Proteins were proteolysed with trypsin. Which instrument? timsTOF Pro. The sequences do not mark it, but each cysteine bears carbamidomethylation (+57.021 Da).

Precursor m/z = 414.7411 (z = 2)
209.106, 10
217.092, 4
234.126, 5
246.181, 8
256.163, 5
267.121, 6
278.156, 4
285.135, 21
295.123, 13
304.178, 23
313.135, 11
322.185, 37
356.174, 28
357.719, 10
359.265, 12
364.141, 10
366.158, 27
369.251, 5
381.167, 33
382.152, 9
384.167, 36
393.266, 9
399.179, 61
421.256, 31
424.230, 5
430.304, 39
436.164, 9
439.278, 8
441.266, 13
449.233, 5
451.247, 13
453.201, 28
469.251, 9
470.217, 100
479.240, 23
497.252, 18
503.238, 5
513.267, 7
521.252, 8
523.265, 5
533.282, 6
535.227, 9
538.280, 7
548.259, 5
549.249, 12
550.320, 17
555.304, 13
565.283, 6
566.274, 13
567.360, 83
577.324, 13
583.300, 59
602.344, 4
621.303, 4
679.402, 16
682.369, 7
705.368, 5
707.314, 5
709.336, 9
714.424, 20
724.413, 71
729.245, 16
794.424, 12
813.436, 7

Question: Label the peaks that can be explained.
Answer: 246.181 y2 +VK | 359.265 y3 +I | 430.304 y4 +A | 567.360 y5 +H | 714.424 y6 +F | 357.719 y6^2 | 399.179 b3 +NFH | 470.217 b4 +A | 583.300 b5 +I | 682.369 b6 +V | 381.167 b3-H2O | 382.152 b3-NH3 | 565.283 b5-H2O | 566.274 b5-NH3 | 234.126 a2 | 555.304 a5 | 285.135 internal-FH | 356.174 internal-FHA | 421.256 internal-HAIV

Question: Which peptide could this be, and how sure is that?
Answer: NFHAIVK - 0.99

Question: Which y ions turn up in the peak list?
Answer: y2, y3, y4, y5 and y6.